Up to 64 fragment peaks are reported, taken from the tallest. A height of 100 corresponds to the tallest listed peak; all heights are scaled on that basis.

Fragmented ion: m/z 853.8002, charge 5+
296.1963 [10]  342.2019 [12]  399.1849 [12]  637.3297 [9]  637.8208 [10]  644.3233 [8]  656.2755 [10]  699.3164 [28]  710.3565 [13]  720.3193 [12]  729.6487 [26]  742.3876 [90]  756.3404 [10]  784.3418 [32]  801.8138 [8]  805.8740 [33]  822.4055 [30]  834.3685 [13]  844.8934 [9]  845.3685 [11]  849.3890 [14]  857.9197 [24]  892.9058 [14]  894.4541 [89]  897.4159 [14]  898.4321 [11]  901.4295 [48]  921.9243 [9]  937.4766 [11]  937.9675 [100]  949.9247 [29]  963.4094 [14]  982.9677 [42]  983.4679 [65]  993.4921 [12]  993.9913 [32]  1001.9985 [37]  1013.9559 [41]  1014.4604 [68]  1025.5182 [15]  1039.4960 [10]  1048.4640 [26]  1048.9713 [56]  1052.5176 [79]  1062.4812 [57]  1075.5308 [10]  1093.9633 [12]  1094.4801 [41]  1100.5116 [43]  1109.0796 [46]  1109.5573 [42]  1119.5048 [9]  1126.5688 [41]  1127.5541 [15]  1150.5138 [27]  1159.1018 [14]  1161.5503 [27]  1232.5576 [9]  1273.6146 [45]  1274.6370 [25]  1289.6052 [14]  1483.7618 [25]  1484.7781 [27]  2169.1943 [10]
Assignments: 656.28 = y5; 784.34 = y6; 897.42 = y7; 1025.52 = y8; 1126.57 = y9; 1273.61 = y10; 637.33 = y10++; 1483.76 = y12; 742.39 = y12++; 822.41 = y13++; 857.92 = y14++; 901.43 = y15++; 982.97 = y16++; 1039.50 = y17++; 1119.50 = y18++; 937.48 = b9; 756.34 = b13++; 805.87 = b14++; 849.39 = b15++; 892.91 = b16++; 949.92 = b18++; 1013.96 = b19++; 1093.96 = b20++; 729.65 = b20+++; 1150.51 = b21++; 983.47 = y16++ iso1; 1014.46 = b19++ iso1
Top candidate: LTGLGHRSDHYNC(+57.02)VSSGGQC(+57.02)LYSAC(+57.02)PIFTKIQGTC(+57.02)YR picked at isotope +1 (good, 90%)
Modifications: carbamidomethylation on C13, carbamidomethylation on C20, carbamidomethylation on C25 and carbamidomethylation on C35
Elemental formula: C181H279N55O57S4
Explained intensity: 44%
Organism: Homo sapiens
Neutral mass: 4263.965 Da (M+1 peak)
Order not fixed by the main ion series: L1-D9, H10-C13, P26-I27, G33-R37

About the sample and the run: The sample comes from Homo sapiens. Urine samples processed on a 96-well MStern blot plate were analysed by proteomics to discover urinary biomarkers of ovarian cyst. Experimental condition: material: urine; method: MStern blot, Q Exactive, 75 min gradient, DDA. Frag. method: HCD.